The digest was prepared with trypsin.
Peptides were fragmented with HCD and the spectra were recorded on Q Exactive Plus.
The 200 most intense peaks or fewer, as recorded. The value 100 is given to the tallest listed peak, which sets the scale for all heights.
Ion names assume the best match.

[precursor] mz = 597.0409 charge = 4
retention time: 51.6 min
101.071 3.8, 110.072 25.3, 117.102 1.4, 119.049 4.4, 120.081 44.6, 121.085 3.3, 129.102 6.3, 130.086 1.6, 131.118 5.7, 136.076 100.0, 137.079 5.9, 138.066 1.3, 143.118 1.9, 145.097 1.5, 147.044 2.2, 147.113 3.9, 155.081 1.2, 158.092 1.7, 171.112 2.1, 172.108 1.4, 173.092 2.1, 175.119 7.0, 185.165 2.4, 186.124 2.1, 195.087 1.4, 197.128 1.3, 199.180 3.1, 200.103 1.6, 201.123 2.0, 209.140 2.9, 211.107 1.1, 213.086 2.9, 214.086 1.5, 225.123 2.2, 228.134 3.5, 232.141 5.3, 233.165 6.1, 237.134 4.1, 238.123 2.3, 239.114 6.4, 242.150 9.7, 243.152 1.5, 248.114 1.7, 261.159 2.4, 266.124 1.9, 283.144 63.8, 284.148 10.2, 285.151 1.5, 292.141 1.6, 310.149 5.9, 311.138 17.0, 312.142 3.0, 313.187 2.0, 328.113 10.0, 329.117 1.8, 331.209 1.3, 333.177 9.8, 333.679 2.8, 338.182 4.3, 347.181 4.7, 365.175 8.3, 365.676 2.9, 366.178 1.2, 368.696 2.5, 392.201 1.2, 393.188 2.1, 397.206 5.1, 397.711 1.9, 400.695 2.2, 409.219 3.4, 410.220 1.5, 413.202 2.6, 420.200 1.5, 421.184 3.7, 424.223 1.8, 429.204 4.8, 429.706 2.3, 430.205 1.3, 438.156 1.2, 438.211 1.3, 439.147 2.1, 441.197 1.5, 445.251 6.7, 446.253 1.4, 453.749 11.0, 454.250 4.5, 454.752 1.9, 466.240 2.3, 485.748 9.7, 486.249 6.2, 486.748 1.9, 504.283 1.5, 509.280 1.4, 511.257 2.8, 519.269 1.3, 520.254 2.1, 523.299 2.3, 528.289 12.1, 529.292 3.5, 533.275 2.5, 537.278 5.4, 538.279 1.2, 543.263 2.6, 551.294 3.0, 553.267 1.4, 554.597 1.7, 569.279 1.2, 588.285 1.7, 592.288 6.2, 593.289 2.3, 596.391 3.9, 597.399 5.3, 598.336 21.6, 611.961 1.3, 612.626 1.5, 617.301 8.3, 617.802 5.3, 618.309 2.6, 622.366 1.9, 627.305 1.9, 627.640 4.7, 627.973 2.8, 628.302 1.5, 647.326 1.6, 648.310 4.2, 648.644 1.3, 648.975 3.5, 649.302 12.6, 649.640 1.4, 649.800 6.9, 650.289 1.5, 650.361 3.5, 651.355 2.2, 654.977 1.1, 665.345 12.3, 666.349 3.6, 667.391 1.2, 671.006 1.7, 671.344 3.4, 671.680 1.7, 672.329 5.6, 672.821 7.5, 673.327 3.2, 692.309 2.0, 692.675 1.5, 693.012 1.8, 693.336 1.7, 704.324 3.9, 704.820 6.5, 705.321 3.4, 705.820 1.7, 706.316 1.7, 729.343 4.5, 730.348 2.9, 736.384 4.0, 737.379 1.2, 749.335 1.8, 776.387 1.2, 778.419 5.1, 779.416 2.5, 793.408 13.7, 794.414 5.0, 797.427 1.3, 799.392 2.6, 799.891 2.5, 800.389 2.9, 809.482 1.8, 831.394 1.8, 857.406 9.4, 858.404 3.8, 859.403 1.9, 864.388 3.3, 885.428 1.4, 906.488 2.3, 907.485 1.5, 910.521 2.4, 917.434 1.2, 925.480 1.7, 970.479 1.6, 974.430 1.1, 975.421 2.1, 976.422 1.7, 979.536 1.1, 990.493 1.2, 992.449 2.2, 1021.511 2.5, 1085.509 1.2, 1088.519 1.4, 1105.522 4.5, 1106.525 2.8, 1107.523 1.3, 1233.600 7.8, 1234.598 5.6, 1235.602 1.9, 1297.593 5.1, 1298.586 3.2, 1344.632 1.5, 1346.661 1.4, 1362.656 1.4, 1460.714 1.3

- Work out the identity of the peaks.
  - Imm-Y, 136.076
- a2, 283.144
- Imm-F, 120.081
- Imm-H, 110.072
- b2, 311.138
- y8-64, 793.408
- y12^2+, 649.302
- y6-64, 665.345
- y5-64, 528.289
- y9-64^2+, 453.749
- a2 M+1, 284.148
- internal PDD, 328.113
- y6-64^2+, 333.177
- internal LQ, 242.150
- y9^2+, 485.748
- y8, 857.406
- y6^2+, 365.175
- y12-64^2+, 617.301
- y12-64, 1233.600
- y1, 175.119
- y12^2+ M+1, 649.800
- y4, 445.251
- y13-17^2+, 704.820
- internal TH, 239.114
- y5, 592.288
- y9^2+ M+1, 486.249
- internal FL-28, 233.165
- Imm-Y M+1, 137.079
- internal ATH, 310.149
- y12-64 M+1, 1234.598
- y2, 232.141
- y12-64^2+ M+1, 617.802
- y12, 1297.593
- y8-64^2+, 397.206
- y8-64 M+1, 794.414
- y8^2+, 429.204
- y9-64^2+ M+1, 454.250
- y6, 729.343
- internal THV, 338.182
- internal HV, 237.134
- y7-64, 736.384
- y13-18^2+, 704.324
- y8 M+1, 858.404
- Imm-Q, 101.071
- y6-64 M+1, 666.349
- internal VQ, 228.134
- y5-64 M+1, 529.292
- internal ATHV, 409.219
- y13-17^2+ M+1, 705.321
- Imm-F M+1, 121.085
- y12 M+1, 1298.586
- b2 M+1, 312.142
- y6 M+1, 730.348
- internal PD, 213.086
- internal HV-28, 209.140
- y6^2+ M+1, 365.676
- y7, 800.389
- y6-64^2+ M+1, 333.679
- y15-64^2+, 799.392
- y12-64^2+ M+2, 618.309
- y10^2+, 543.263
- y7-64^2+, 368.696
- y10-64, 1021.511
- y15-64^2+ M+1, 799.891
- internal FL, 261.159
- y9-64, 906.488
- y5 M+1, 593.289
- y8^2+ M+1, 429.706
- internal THVQ, 466.240
- y7^2+, 400.695
- internal AT, 173.092
- internal IG, 171.112
- internal LQA, 313.187
- y8-64^2+ M+1, 397.711
- internal GAH, 266.124
- y9-64^2+ M+2, 454.752
- internal IG-28, 143.118
- y8 M+2, 859.403
- y12-64 M+2, 1235.602
- y9^2+ M+2, 486.748
- y15^2+, 831.394
- internal PDD M+1, 329.117
- b3, 424.223
- y1-17, 158.092
- y13-17^2+ M+2, 705.820
- y15^3+, 554.597
- y13-17^2+ M+3, 706.316
- y16^3+, 588.285
- internal QA, 200.103
- y9, 970.479
- internal ATH-18, 292.141
- internal AT-28, 145.097
- a2 M+2, 285.151
- y9-64 M+1, 907.485
- internal PDDI, 441.197
- internal ATHV M+1, 410.220
- internal LQ M+1, 243.152
- internal QA-28, 172.108
- y4 M+1, 446.253
- y3, 331.209
- y14-64, 1460.714
- internal QATH, 438.211
- y8^2+ M+2, 430.205
- y17^3+, 611.961
- y6^2+ M+2, 366.178
- y10, 1085.509
- y17^2+, 917.434
- internal AT-18, 155.081

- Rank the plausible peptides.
  YFLQATHVQPDDIGAHM[Oxidation]NVGR (99%)

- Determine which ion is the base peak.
  m/z 136.076 is identified as Imm-Y, representing the immonium ion of tyrosine.